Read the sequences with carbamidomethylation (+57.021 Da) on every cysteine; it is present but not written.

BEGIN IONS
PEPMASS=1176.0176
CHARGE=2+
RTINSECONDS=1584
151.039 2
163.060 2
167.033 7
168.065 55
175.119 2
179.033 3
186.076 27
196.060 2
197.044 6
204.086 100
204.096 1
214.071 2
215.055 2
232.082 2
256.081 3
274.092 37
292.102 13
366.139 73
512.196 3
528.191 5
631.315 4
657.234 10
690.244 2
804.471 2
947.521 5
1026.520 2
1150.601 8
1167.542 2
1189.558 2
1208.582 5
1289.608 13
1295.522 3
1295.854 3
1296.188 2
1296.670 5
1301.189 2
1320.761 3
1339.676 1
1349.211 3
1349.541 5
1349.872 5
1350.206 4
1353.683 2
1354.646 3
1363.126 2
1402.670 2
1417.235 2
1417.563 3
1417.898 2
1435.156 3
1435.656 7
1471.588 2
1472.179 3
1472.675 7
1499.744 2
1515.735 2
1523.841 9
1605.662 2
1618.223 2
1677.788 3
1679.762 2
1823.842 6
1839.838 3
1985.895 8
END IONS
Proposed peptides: unknown

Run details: The protease here was trypsin. Fragment ions were generated by HCD.